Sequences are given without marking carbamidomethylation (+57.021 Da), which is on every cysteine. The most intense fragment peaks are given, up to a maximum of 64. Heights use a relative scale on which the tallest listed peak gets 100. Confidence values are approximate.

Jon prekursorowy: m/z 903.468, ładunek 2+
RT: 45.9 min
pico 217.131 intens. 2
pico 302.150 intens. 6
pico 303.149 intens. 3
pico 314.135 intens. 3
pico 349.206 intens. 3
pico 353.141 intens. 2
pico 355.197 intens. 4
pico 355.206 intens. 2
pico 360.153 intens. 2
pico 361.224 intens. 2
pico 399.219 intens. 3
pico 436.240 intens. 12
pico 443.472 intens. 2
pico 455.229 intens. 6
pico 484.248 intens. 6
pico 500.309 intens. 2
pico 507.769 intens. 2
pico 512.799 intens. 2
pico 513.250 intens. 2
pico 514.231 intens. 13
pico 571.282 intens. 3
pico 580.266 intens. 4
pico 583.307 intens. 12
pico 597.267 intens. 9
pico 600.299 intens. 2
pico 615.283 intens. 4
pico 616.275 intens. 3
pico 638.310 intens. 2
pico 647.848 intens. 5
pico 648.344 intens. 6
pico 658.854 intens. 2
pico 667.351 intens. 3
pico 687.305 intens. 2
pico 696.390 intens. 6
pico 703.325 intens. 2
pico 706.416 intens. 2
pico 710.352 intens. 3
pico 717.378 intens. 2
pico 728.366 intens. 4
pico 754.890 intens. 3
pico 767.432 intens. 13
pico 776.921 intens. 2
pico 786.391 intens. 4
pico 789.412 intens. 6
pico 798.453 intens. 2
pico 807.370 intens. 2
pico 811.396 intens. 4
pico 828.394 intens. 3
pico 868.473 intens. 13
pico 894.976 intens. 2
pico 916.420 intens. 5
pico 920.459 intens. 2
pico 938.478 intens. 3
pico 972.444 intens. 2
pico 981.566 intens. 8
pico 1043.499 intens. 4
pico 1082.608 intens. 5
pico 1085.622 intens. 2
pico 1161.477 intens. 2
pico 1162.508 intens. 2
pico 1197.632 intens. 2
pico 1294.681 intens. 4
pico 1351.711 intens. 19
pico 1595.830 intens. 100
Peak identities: {"y3": 349.206, "y4": 436.240, "y5": 583.307, "y6": 696.390, "y7": 767.432, "y8": 868.473, "y9": 981.566, "y10": 1082.608, "y11": 1197.632, "y12": 1294.681, "y12(2+)": 647.848, "y13": 1351.711, "y15": 1595.830, "b4": 455.229, "y13-H2O(2+)": 667.351, "y15-H2O(2+)": 789.412, "b8-H2O": 807.370, "b9-H2O": 920.459, "internal PFG": 302.150, "internal PDT": 314.135, "internal PFGPD": 514.231, "y12(2+) 13C": 648.344}
What it could be: {"[-17.0265]-QVPFGPDTLTALFSTTK": "99%"}
Mods: cyclisation to pyroglutamate on the N-terminus
Elemental formula: C84H128N18O26
Calculated monoisotopic mass: 1804.9247 Da
Intensity explained: 67%
Observed mass: 1804.921 Da
Order taken from the database: Q1-V2, P3-F4, T15-K17

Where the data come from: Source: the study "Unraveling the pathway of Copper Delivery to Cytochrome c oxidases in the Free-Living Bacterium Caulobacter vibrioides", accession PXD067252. The analysed material came from Caulobacter vibrioides NA1000. Conditions of this sample: strain: NA1000; material: whole cells. Digestion of the proteins employed trypsin. Data were collected on timsTOF Pro.